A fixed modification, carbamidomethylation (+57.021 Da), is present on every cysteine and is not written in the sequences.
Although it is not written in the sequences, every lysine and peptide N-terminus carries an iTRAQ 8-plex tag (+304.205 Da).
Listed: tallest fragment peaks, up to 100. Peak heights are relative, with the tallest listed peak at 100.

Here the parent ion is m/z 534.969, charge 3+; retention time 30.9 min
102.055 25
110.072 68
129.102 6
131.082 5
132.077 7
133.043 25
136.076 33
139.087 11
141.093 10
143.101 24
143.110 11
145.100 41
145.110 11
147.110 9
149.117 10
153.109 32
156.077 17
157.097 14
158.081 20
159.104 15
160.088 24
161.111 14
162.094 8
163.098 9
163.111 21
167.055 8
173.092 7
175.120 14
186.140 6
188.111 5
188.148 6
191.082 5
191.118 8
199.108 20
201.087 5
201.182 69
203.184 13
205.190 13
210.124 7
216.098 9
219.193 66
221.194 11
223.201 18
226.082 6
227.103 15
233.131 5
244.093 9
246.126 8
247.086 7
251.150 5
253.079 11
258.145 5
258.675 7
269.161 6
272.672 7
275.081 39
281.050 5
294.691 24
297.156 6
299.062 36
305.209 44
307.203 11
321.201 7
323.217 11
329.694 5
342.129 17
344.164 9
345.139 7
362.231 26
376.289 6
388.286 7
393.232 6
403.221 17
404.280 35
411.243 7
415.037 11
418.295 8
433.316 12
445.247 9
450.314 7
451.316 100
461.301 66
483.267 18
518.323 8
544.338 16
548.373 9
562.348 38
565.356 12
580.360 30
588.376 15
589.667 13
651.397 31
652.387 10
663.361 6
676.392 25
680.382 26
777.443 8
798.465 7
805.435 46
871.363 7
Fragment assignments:
y1 +K: 451.316
y2 +E: 580.360
y3 +A: 651.397
y4 +F: 798.465
b1 +G: 362.231
b2 +V: 461.301
b3 +T: 562.348
b4 +N: 676.392
b5 +E: 805.435
b3-18: 544.338
a5: 777.443
int(TNE): 345.139
Imm-E: 102.055
cleaved tag: 305.209
Candidates:
- GVTNEFAEK [very high, 99%]
Calculated mass: 1601.8874 Da
Bond coverage: 8 of 8
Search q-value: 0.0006
Order not fixed by the main ion series: none

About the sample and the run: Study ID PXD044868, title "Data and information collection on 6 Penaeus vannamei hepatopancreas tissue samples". organism=Penaeus vannamei. Sample details: material: hepatopancreas; treatment: white spot syndrome virus infection; time: 12 h post infection. Proteolysis: trypsin. Spectra were acquired on Q Exactive HF.